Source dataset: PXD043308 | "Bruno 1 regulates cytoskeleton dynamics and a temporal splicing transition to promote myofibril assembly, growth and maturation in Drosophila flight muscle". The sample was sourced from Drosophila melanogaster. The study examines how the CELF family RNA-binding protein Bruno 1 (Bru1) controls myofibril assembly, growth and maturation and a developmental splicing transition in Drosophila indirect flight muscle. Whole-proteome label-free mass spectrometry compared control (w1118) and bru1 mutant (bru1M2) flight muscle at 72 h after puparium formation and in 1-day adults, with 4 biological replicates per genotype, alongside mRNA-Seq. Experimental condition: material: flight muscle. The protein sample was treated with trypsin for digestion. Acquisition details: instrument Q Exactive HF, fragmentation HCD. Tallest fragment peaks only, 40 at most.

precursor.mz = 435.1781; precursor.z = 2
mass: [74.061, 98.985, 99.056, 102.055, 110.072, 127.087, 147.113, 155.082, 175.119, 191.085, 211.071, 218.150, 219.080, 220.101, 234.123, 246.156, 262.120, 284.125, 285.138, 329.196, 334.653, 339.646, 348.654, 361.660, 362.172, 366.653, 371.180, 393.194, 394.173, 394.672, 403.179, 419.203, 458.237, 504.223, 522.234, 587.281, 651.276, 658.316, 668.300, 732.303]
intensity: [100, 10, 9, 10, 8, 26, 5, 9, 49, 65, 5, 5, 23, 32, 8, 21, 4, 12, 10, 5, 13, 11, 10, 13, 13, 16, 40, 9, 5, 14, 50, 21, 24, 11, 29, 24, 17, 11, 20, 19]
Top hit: M(+15.99)AEEM(+15.99)AR
Est. probability: 99%
Modifications: oxidation on M1 and oxidation on M5
Chemical formula: C32H56N10O14S2
Calculated monoisotopic mass: 868.3419 Da
Matched intensity: 48%
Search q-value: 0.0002
Protein match: Heat shock protein 22 (Hsp22, P02515)
Location: 10-16
Species: Drosophila melanogaster
Residues whose order the peaks leave open: none
Annotated peaks: 102.055 is immonium E, 155.082 is b2-CH4SO, 175.119 is y1, 191.085 is a2, 219.080 is b2, 246.156 is y2, 284.125 is b3-CH4SO, 361.660 is y6^2+, 393.194 is y3, 403.179 is precursor-CH4SO^2+, 458.237 is y4-CH4SO, 504.223 is y4-H2O, 522.234 is y4, 587.281 is y5-CH4SO, 651.276 is y5, 658.316 is y6-CH4SO